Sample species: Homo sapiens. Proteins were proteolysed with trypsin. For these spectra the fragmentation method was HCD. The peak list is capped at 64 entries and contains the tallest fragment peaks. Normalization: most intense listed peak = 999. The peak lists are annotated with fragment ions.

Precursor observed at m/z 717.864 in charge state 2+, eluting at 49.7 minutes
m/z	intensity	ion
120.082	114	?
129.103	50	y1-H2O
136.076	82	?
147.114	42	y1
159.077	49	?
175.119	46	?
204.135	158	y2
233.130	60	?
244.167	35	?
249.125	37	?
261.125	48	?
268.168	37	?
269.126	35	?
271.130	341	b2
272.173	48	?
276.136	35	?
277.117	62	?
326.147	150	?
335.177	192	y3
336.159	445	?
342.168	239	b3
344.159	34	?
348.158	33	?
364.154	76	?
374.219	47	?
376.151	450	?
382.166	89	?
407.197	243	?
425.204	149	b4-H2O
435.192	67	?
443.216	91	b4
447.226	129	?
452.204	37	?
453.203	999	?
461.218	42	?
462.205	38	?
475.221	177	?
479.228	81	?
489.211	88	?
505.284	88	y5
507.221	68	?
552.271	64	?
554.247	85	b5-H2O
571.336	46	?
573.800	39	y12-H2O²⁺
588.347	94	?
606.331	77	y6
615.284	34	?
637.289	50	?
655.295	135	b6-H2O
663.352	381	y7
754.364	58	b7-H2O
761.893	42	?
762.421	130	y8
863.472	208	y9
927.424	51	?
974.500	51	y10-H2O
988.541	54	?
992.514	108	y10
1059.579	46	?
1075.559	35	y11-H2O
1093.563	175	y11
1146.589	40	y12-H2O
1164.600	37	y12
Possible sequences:
- (ac)-DIATETVGTGIMGK (0.99)
PTMs: acetylation on the N-terminus | Formula: C60H103N15O23S | Explained intensity: 39% | Bond coverage: 11 of 13 | Protein: Inositol polyphosphate 5-phosphatase OCRL (OCRL, Q01968) | Position in protein: 338-351 | Precursor neutral mass: 1433.713 Da